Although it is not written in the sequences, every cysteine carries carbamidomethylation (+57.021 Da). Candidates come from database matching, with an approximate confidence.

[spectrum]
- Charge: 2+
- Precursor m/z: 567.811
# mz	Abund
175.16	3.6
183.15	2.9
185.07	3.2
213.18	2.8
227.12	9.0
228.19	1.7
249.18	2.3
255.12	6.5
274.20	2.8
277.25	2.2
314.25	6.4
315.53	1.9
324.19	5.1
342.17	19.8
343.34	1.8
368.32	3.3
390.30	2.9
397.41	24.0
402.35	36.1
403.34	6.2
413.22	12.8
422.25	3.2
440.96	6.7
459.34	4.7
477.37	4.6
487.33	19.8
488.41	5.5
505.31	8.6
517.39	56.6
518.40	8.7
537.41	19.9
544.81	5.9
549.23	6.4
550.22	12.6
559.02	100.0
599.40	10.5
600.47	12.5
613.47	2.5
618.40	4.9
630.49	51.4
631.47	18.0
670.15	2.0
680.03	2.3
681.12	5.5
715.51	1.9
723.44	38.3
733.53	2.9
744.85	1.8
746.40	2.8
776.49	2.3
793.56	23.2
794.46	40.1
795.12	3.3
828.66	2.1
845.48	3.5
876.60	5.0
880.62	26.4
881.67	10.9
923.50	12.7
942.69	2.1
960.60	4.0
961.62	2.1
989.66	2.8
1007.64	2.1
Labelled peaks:
175.16 y1
227.12 b2
314.25 a3
324.19 b3-H2O
342.17 b3
397.41 y6++
487.33 b4-H2O
488.41 b4-H2O isotope
505.31 b4
517.39 y4
518.40 y4 isotope
559.02 p-H2O++
600.47 b5-H2O
613.47 y5-NH3
618.40 b5
630.49 y5
631.47 y5 isotope
776.49 y6-NH3
793.56 y6
942.69 b8-H2O
960.60 b8
961.62 b8 isotope
Plausible peptides:
* (+26)-ISDYITQLR, fair, 75%
* (+26)-IDSYITQLR, speculative, 5%
Precursor neutral mass: 1133.607 Da

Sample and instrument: The specimen is from Arabidopsis thaliana. Protein cleavage by trypsin. MS/MS acquired on LTQ Orbitrap Velos. Expect fragment mass errors of up to 0.5 m/z.